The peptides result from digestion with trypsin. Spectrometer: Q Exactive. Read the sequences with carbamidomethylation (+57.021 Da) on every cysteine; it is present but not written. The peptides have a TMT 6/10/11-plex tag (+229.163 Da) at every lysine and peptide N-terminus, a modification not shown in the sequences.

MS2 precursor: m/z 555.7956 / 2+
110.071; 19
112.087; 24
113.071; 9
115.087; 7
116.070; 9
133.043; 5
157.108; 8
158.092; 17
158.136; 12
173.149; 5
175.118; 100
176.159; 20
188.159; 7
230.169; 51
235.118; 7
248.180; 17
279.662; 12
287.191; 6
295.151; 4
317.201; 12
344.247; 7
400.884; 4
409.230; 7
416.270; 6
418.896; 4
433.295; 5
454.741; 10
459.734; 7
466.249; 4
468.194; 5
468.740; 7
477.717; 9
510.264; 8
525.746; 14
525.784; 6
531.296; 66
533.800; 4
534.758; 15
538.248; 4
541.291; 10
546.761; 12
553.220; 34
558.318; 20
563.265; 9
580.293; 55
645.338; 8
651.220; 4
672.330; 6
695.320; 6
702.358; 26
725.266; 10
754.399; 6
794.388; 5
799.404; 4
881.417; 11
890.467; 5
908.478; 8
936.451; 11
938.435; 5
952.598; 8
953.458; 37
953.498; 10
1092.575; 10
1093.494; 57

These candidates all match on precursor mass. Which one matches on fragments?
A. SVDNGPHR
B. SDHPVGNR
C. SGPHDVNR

Choice A (SVDNGPHR).

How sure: confident
Peaks accounted for: [(110.071, "imm H"), (112.087, "imm R-NH3"), (157.108, "y1-H2O"), (158.092, "y1-NH3"), (175.118, "y1"), (230.169, "cleaved tag"), (295.151, "y2-NH3"), (317.201, "b1"), (409.230, "y3"), (416.270, "b2"), (459.734, "b7-H2O++"), (466.249, "y4"), (468.740, "b7++"), (531.296, "b3"), (563.265, "y5-NH3"), (580.293, "y5"), (645.338, "b4"), (695.320, "y6"), (702.358, "b5"), (794.388, "y7"), (799.404, "b6")]